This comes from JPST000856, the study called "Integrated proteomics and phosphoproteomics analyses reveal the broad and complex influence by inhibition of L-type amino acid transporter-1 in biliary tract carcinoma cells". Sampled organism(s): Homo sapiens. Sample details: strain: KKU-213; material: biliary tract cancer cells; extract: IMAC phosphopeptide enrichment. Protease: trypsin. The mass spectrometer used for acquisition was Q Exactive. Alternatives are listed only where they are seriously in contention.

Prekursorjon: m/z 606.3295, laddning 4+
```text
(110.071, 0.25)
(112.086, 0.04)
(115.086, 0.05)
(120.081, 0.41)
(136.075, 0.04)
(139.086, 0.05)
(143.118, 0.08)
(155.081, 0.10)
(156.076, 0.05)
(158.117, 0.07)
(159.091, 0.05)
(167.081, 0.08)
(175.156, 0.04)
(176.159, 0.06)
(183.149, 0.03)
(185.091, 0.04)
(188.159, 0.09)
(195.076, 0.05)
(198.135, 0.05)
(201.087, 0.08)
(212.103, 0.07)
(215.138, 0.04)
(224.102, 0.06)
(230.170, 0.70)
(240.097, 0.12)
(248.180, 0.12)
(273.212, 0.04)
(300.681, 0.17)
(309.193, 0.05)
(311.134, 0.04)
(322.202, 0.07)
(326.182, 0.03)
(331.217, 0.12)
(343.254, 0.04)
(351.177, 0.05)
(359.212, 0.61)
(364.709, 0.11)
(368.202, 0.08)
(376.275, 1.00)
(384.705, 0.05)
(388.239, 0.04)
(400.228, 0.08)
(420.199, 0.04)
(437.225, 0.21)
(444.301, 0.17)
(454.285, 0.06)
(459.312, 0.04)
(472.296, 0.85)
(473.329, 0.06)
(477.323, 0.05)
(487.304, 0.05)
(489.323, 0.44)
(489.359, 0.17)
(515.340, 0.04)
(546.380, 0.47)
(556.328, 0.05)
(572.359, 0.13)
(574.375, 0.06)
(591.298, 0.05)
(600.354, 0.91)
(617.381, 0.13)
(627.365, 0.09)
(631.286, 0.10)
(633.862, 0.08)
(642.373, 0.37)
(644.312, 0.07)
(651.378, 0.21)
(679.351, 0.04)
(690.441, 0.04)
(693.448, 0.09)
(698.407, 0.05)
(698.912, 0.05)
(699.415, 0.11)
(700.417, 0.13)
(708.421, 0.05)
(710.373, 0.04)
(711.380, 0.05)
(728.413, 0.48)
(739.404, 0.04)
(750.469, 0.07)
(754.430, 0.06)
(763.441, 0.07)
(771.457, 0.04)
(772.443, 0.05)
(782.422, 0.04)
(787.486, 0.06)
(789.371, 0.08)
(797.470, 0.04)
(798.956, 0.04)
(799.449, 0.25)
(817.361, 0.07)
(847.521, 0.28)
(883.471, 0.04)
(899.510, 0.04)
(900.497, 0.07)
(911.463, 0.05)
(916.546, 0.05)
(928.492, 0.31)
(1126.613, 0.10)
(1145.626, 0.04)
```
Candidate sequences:
#1 [+229.1629]-ELQQAELPNRS[+79.9663]PGFGIK[+229.1629], confident, 99%
Chemical formula: C99[13C]8H175N26[15N]2O33P
Calculated mass: 2421.2823 Da
Mass error: +2.7 ppm
Bond coverage: 12 of 16
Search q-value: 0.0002
From protein: Pre-mRNA-processing factor 40 homolog B (PRPF40B, Q6NWY9)
Position in protein: 822-838
Species: Homo sapiens
Neutral mass: 2421.289 Da
Stretches of unproven order: L7-S11
Labelled peaks: {"y1": 376.275, "y2": 489.359, "y3": 546.380, "y4": 693.448, "y5": 750.469, "y6": 847.521, "b1": 359.212, "b2": 472.296, "b3": 600.354, "b4": 728.413, "b5": 799.449, "b6": 928.492, "y7-H3PO4": 916.546, "y10-H3PO4(2+)": 642.373, "y11-H3PO4(2+)": 698.912, "y12-H3PO4(2+)": 763.441, "y13-H3PO4(2+)": 798.956, "b2-H2O": 454.285, "b4-NH3": 711.380, "b5-NH3": 782.422, "b6-NH3": 911.463, "b11-H3PO4(2+)": 739.404, "a1": 331.217, "a2": 444.301, "a3": 572.359, "a4": 700.417, "a5": 771.457, "a6": 900.497, "PG internal": 155.081, "AE internal": 201.087, "PN internal": 212.103, "PNR internal": 368.202, "Imm-R-NH3": 112.086, "Imm-F": 120.081, "cleaved tag": 230.170}